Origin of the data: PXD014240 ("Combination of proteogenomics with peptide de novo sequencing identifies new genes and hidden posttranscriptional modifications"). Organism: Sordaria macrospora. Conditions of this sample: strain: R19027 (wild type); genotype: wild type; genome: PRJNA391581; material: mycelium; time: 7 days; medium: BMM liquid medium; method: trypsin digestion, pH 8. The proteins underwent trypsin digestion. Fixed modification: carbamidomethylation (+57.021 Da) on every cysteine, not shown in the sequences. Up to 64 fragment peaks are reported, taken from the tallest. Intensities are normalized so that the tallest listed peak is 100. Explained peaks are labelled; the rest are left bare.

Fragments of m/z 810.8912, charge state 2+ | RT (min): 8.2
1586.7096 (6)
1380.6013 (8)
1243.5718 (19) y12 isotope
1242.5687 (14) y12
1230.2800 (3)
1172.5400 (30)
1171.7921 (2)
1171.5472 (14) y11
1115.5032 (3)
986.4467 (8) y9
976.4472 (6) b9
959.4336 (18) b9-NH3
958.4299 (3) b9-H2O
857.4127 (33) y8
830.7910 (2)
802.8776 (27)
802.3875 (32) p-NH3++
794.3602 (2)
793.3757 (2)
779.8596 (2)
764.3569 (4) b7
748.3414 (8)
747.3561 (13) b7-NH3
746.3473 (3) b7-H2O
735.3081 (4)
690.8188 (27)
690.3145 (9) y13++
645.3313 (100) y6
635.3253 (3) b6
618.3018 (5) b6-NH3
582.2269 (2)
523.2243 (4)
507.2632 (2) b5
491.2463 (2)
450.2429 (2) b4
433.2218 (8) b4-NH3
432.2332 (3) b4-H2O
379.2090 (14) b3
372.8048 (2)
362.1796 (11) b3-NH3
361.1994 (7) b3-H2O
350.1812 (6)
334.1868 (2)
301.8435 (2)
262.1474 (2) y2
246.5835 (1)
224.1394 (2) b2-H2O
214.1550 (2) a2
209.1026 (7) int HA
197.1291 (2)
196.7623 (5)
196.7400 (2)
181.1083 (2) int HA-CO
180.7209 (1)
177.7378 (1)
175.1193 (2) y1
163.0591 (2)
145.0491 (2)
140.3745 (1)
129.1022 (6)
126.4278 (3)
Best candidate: QLHAGQEPDPATNSR
Estimated probability: 0.99
Mods: none
Chemical formula: C66H105N23O25
Intensity explained: 67%
Cleavages seen: 9 of 14
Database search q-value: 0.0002